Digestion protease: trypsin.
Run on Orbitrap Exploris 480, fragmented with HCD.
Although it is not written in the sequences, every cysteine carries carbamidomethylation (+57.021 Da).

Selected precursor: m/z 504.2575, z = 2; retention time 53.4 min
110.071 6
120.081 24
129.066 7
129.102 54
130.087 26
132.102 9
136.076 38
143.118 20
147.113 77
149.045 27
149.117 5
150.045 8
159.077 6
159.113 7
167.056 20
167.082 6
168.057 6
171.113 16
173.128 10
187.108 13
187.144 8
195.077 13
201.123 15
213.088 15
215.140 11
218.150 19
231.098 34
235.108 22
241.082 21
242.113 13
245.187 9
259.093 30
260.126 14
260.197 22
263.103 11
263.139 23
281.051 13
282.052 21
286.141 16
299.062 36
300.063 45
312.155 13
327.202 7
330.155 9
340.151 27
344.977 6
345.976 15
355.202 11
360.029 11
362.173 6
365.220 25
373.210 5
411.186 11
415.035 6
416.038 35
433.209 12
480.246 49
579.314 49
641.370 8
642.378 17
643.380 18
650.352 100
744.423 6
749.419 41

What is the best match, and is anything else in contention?
EEVAVDFAK (confident, 99%)

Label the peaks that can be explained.
650.352 → y6
147.113 → y1
129.102 → y1-H2O
579.314 → y5
480.246 → y4
749.419 → y7
231.098 → a2
259.093 → b2
340.151 → b3-H2O
130.087 → y1-NH3
365.220 → y3
120.081 → imm F
235.108 → internal DF-CO
241.082 → b2-H2O
143.118 → internal VA-CO
218.150 → y2
286.141 → internal AVD
171.113 → internal VA
201.123 → y2-NH3
433.209 → internal AVDF
411.186 → b4-H2O
263.103 → internal DF
362.173 → internal VDF

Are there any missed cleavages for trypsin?
No missed sites.

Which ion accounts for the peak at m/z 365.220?
The ion y3 gives the peak at m/z 365.220; it corresponds to the last 3 residues (FAK), charge 1+.